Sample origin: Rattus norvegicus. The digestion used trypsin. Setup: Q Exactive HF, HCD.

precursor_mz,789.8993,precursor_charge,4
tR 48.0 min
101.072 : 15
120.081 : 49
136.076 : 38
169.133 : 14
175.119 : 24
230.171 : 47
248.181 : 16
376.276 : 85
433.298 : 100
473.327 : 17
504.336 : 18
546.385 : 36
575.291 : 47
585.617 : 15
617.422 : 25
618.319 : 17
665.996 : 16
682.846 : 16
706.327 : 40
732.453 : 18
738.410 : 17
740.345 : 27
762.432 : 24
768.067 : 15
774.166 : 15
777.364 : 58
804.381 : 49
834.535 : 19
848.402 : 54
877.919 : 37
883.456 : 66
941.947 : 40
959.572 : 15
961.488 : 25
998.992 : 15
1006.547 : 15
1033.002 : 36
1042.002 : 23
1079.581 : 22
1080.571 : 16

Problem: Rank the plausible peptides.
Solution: (+229.16)-NEMNC(+57.02)K(+229.16)EDQFQLSLLAAMGNTQR (0.99)

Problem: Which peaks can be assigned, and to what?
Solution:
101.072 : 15 imm(Q)
120.081 : 49 imm(F)
136.076 : 38 n/a
169.133 : 14 n/a
175.119 : 24 y1
230.171 : 47 cleaved tag
248.181 : 16 n/a
376.276 : 85 n/a
433.298 : 100 n/a
473.327 : 17 n/a
504.336 : 18 n/a
546.385 : 36 n/a
575.291 : 47 y5
585.617 : 15 n/a
617.422 : 25 n/a
618.319 : 17 b6 2+
665.996 : 16 n/a
682.846 : 16 b7 2+
706.327 : 40 y6
732.453 : 18 n/a
738.410 : 17 n/a
740.345 : 27 b8 2+
762.432 : 24 n/a
768.067 : 15 n/a
774.166 : 15 n/a
777.364 : 58 y7
804.381 : 49 b9 2+
834.535 : 19 n/a
848.402 : 54 y8
877.919 : 37 b10 2+
883.456 : 66 n/a
941.947 : 40 b11 2+
959.572 : 15 n/a
961.488 : 25 y9
998.992 : 15 n/a
1006.547 : 15 n/a
1033.002 : 36 b13-H2O 2+
1042.002 : 23 b13 2+
1079.581 : 22 n/a
1080.571 : 16 n/a

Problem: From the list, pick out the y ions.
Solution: y1, y5, y6, y7, y8 and y9.

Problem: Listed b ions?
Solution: b6, b7, b8, b9, b10, b11 and b13.

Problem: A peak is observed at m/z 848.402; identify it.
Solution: m/z 848.402 is due to y8, that is, the last 8 residues (AAMGNTQR), charge 1+.

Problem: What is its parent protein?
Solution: Coatomer subunit beta (Copb1, P23514), residues 680 to 702.